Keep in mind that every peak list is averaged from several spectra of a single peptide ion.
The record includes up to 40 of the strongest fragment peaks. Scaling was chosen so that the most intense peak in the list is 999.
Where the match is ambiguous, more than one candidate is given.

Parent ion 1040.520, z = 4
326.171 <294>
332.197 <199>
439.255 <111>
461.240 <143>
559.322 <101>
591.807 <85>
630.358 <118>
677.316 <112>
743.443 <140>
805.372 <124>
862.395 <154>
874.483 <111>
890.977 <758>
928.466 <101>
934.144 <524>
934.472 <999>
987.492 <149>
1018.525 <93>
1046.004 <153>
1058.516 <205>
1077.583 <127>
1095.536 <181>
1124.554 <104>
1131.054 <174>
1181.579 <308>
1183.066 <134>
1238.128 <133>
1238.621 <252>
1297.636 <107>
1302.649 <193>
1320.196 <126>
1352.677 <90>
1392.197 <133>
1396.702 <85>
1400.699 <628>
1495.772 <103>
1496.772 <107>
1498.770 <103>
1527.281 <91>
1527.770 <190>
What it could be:
1. MRFLAETDQGPVPVEITAVEDEHVVVDGNHMLAGQNLK - 60%
Fragment matches:
m/z 934.47: b17-NH3^2
m/z 326.17: int PVE
m/z 332.20: int FLA
m/z 461.24: int FLAE
m/z 743.44: y7
m/z 630.36: y6
m/z 439.26: int PVEI
m/z 874.48: y8
m/z 1496.77: y28-H2O^2
m/z 1297.64: y12
m/z 1495.77: y14
m/z 559.32: y5
m/z 1396.70: y13
m/z 591.81: y11^2

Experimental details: Sample: Escherichia coli. Spectra were acquired by HCD fragmentation.